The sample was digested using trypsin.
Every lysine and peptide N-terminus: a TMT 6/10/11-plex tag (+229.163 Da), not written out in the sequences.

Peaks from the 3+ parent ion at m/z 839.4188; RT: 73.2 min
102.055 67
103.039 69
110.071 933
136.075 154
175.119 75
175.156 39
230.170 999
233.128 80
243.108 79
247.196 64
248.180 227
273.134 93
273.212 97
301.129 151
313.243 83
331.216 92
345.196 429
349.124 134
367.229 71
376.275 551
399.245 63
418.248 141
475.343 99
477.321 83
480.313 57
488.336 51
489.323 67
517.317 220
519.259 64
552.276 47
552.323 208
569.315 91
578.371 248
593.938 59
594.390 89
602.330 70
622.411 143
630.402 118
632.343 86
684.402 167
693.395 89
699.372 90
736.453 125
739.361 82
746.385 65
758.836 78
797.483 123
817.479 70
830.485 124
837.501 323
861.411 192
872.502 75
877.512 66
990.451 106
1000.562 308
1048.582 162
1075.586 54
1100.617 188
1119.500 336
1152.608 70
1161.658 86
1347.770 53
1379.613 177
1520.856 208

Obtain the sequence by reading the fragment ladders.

From precursor m/z 839.4188 and charge 3+, the neutral mass comes to 2515.235 Da.

Series: y; read from: C-terminus; start: water plus a proton (19.018):
y1 376.275: +357.257 = K(+229.16)
y2 475.343: +99.068 = V
y3 622.411: +147.068 = F
y4 736.453: +114.042 = N
y5 837.501: +101.048 = T
y6 1000.562: +163.061 = Y
The gap from the last y ion to the whole peptide (MH+) is 1515.68, which corresponds to a gap, not read here

b-ion series, N-terminus onward, starting at 1.007 (a proton):
b1 345.196: +344.189 = a mass that would fit D, after taking off the terminal +229.16
b3 519.259: +174.063 = perhaps A + C, or S + S (order unknown)
b4 632.343: +113.084 = L/I
b5 746.385: +114.042 = N
b6 861.411: +115.026 = D
b7 990.451: +129.040 = E
b8 1119.500: +129.049 = E
b10 1379.613: +260.113 = perhaps L/I + M(+15.99), or P + Y (order unknown)

Joining the ladders at b 1379.613 and y 1000.562: 137.07 = H

The steps fix {344.189}{174.063}LNDEE{260.113}HYTNFVK, where a mass stands for residues that they leave open. Mass does not tell L from I, so L stands for either.

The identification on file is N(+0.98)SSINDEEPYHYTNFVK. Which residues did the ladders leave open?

- (+229.16)-N(+0.98): calculated 344.190, observed 344.189
- SS: calculated 174.064, observed 174.063
- PY: calculated 260.116, observed 260.113
Peptide mass: 2515.227 Da (calculated).

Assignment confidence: 99%
Ion assignments: 102.055 imm. E, 110.071 imm. H, 136.075 imm. Y, 230.170 cleaved tag, 273.134 internal YH-CO, 301.129 internal YH, 345.196 b1+, 376.275 y1+, 475.343 y2+, 519.259 b3+, 569.315 y7++, 622.411 y3+, 632.343 b4+, 699.372 y9++, 736.453 y4+, 746.385 b5+, 758.836 b11++, 837.501 y5+, 861.411 b6+, 990.451 b7+, 1000.562 y6+, 1119.500 b8+, 1379.613 b10+